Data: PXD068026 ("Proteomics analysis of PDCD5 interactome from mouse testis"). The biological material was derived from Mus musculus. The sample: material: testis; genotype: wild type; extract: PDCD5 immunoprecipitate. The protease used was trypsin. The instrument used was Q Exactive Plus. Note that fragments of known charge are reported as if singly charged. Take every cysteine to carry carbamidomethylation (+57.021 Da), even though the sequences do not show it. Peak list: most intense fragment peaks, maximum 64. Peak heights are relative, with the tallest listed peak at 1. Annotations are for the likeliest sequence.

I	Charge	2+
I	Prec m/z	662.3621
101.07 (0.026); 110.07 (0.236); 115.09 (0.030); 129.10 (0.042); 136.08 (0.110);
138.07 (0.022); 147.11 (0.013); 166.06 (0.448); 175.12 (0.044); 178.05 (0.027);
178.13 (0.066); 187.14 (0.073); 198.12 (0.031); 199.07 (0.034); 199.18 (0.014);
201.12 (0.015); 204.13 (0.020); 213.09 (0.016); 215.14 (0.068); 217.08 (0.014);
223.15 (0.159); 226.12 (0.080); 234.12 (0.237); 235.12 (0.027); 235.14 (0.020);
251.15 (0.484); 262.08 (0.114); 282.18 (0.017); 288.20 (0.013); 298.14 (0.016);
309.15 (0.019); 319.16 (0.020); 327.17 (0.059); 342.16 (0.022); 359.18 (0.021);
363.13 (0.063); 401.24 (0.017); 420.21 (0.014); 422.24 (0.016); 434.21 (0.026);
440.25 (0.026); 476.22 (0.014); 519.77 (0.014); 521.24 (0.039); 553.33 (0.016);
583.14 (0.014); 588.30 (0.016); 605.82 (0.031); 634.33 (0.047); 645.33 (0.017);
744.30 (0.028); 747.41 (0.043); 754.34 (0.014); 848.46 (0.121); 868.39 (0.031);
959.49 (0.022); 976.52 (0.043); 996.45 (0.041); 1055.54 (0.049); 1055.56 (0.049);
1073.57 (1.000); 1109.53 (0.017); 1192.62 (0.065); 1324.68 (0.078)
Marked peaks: 175.12 -> y1 +R, 434.21 -> y3 +GW(ox), 521.24 -> y4 +S, 634.33 -> y5 +I, 747.41 -> y6 +I, 848.46 -> y7 +T, 976.52 -> y8 +Q, 1073.57 -> y9 +P, 605.82 -> y10²⁺ +H, 251.15 -> b2 +IH, 359.18 -> y2-H2O, 309.15 -> y5-NH3²⁺, 959.49 -> y8-NH3, 1055.56 -> y9-H2O, 1192.62 -> y10-H2O, 223.15 -> a2, 187.14 -> int(TI-CO), 198.12 -> int(PQ-CO), 201.12 -> int(IS), 215.14 -> int(TI), 226.12 -> int(PQ), 235.12 -> int(HP), 327.17 -> int(PQT), 440.25 -> int(PQTI), 553.33 -> int(PQTII), 101.07 -> immonium Q, 110.07 -> immonium H
Candidate: IHPQTIISGW(ox)R
Estimated confidence: more likely than not
Observed mass: 1322.710 Da